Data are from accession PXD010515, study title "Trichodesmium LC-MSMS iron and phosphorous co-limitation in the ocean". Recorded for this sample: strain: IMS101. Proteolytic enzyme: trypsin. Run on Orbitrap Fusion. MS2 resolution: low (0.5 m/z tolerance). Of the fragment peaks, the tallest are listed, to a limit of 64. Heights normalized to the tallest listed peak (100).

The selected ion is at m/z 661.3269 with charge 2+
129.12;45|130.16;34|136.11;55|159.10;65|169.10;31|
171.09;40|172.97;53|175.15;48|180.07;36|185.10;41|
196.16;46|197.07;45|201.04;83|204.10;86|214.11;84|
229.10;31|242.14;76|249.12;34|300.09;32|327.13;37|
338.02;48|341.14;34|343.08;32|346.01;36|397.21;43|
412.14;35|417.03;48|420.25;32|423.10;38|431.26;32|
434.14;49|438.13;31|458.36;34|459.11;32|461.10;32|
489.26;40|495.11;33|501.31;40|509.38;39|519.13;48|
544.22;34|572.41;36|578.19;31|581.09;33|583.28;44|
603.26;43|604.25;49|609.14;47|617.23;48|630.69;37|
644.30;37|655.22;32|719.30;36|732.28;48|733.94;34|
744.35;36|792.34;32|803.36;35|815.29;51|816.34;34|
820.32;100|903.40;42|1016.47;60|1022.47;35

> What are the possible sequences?
#1 QILM(ox)TDDWVGK [99%]

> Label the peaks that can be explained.
820.32 is y7+, 204.10 is y2+, 214.11 is a2+, 242.14 is b2+, 159.10 is immonium W, 604.25 is y5+, 603.26 is b5+, 489.26 is y4+, 327.13 is a3+, 719.30 is y6+

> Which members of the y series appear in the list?
y2, y4, y5, y6 and y7.

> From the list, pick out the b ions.
b2 and b5.